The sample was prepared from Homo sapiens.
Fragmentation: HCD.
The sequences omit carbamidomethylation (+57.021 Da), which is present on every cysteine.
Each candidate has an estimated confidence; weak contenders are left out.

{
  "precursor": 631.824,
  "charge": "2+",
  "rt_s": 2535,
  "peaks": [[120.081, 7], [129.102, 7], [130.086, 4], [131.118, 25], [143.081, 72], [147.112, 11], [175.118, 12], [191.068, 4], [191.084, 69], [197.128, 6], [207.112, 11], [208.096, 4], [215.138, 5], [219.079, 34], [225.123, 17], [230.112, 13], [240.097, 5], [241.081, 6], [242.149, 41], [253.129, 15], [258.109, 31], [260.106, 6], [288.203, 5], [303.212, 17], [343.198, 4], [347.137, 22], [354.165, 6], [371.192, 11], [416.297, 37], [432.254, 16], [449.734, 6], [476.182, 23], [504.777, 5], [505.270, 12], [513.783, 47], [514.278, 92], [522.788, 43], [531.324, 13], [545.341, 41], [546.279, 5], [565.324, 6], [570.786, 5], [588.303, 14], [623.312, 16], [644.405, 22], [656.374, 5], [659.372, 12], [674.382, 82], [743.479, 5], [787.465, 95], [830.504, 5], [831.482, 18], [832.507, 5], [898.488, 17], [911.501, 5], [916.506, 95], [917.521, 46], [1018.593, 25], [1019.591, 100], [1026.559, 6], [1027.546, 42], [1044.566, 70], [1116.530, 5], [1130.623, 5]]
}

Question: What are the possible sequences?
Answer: SMQELEELRK
Est. probability: 0.99

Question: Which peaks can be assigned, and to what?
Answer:
787.465 y6
916.506 y7
514.278 y8-NH3 2+
674.382 y5
1044.566 y8
191.084 a2
513.783 y8-H2O 2+
522.788 y8 2+
1027.546 y8-NH3
545.341 y4
416.297 y3
219.079 b2
258.109 internal QE
476.182 b4
347.137 b3
898.488 y7-H2O
303.212 y2
623.312 prec-NH3 2+
588.303 y9 2+
230.112 internal QE-CO
147.112 y1
371.192 internal QEL
129.102 y1-H2O
1026.559 y8-H2O
260.106 internal MQ
1116.530 b9
240.097 internal QE-H2O
656.374 y5-H2O
130.086 y1-NH3

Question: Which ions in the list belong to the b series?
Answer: b2, b3, b4 and b9.

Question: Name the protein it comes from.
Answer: Gamma-tubulin complex component 2 (TUBGCP2, Q9BSJ2), residues 130 to 139.

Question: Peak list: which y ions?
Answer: y1, y2, y3, y4, y5, y6, y7, y8 and y9.

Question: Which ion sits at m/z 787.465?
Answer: m/z 787.465 is labelled y6, which refers to the last 6 residues (LEELRK), charge 1+.